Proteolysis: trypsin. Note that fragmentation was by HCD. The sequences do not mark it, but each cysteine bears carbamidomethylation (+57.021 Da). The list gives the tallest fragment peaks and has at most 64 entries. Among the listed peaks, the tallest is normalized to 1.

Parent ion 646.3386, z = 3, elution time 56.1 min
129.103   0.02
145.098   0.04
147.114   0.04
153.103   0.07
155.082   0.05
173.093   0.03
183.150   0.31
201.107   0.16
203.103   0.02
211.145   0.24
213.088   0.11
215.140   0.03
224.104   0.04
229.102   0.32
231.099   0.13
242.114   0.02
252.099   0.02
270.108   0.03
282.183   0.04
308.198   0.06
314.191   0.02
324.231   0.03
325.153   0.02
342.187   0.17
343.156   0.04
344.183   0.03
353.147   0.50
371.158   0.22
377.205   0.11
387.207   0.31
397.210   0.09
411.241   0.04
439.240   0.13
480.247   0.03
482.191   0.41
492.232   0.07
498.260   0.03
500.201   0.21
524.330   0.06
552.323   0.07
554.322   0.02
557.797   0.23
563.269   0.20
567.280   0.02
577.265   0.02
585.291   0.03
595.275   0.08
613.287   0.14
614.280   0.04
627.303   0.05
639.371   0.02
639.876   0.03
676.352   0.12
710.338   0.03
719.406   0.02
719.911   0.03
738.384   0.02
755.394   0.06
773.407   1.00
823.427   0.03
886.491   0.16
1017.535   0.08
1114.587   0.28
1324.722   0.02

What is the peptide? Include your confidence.
[Gln->pyro-Glu]-QSATEIPLPMLPLADTEK
Assignment confidence: confident

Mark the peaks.
mz,ion
147.11,y1 +K
377.21,y3 +TE
492.23,y4 +D
563.27,y5 +A
676.35,y6 +L
773.41,y7 +P
387.21,y7²⁺
886.49,y8 +L
1017.54,y9 +M
1114.59,y10 +P
557.80,y10²⁺
1324.72,y12 +PL
719.41,y13²⁺ +I
270.11,b3 +[Gln->pyro-Glu]-QSA
371.16,b4 +T
500.20,b5 +E
613.29,b6 +I
710.34,b7 +P
823.43,b8 +L
129.10,y1-H2O
755.39,y7-H2O
252.10,b3-H2O
353.15,b4-H2O
482.19,b5-H2O
595.28,b6-H2O
242.11,a3
585.29,a6
145.10,int AT-CO
155.08,int AT-H2O
173.09,int AT
183.15,int IP-CO
201.11,int PM-CO
203.10,int TE-CO
211.15,int IP
213.09,int TE-H2O
229.10,int PM
231.10,int TE
282.18,int PLA
308.20,int PLP
324.23,int IPL
342.19,int LPM
344.18,int TEI
397.21,int PLAD
439.24,int PLPM
498.26,int PLADT
552.32,int PLPML
627.30,int PLADTE
719.91,y13²⁺ iso1